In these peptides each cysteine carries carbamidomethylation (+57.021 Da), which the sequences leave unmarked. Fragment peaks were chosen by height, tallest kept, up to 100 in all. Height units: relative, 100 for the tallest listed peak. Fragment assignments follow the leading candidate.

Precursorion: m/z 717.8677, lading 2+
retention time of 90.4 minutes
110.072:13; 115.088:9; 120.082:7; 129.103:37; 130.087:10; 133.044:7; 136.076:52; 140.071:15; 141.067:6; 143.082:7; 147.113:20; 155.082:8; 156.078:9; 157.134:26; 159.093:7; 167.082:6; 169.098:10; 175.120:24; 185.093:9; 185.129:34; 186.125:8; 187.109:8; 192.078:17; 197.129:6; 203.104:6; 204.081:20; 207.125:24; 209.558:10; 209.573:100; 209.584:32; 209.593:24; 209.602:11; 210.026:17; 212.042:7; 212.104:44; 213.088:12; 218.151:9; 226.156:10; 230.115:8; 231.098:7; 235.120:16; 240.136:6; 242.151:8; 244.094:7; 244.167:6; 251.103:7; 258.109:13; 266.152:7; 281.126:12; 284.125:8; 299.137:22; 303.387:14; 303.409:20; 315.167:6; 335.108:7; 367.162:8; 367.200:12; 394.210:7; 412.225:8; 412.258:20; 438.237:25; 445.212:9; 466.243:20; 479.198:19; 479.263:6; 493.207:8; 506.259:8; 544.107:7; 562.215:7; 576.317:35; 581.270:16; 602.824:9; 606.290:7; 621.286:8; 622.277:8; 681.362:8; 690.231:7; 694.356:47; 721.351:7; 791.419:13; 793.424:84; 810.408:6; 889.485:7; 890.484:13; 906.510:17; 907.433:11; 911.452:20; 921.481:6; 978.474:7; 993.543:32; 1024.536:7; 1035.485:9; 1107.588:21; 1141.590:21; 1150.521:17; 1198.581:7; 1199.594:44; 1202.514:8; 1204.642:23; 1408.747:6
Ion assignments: y1 +R at 175.12, y3 +QY at 466.24, y4 +D at 581.27, y5 +L at 694.36, y6 +V at 793.42, y7 +I at 906.51, y8 +S at 993.54, y9 +N at 1107.59, y10 +P at 1204.64, y10^2 at 602.82, b2 +ET at 231.10, y7-NH3 at 889.49, b2-H2O at 213.09, a2 at 203.10, int. PNS-H2O at 281.13, int. PNS at 299.14, int. NSI at 315.17, immonium Y at 136.08
Proposed sequence: ETPNSIVLDQYR (99%)
Formula: C62H99N17O22; Monoisotopic mass: 1433.7151 Da; Error: +4.0 ppm; Share of listed intensity explained: 27%; Backbone bonds with an ion: 9 of 11; Protein's organism: Drosophila melanogaster; Neutral mass: 1433.721 Da; Order taken from the database: E1-T2, Q10-Y11

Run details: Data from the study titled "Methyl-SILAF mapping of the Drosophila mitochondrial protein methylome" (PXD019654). The sample derives from Drosophila melanogaster. The proteins had been digested by trypsin. The fragments were produced by HCD.